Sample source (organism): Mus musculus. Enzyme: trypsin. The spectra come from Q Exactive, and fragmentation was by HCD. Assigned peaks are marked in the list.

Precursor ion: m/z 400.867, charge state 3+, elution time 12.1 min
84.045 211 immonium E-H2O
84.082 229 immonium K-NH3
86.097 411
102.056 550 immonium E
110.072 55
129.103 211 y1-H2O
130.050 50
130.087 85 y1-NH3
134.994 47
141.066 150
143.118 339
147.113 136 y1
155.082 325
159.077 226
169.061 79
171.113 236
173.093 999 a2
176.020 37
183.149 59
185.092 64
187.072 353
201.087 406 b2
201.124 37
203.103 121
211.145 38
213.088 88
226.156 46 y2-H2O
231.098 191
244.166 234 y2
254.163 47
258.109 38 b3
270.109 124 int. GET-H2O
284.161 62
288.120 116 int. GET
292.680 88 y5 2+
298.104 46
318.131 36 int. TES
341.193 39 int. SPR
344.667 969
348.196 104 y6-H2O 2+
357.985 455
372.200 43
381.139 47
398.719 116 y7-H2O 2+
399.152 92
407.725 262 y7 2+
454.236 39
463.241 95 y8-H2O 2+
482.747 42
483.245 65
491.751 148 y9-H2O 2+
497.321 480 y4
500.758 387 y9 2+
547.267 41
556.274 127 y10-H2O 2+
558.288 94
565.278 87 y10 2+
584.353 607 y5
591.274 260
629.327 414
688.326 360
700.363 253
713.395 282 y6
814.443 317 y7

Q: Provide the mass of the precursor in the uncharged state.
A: 1199.579 Da. Working: subtract the proton mass 1.00728 from the m/z, then multiply by 3.

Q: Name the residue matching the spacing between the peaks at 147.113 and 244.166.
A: With a residue mass of 97.053, proline (P) matches the gap of 97.053.

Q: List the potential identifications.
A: AEGETESPRPK (99%)

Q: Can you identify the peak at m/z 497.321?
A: m/z 497.321 is assigned as y4, that is, the last 4 residues (PRPK), charge 1+.

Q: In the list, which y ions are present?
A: y1, y2, y4, y5, y6, y7, y9 and y10.

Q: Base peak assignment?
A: m/z 173.093 is assigned as a2, that is, the first 2 residues (AE), charge 1+, minus CO.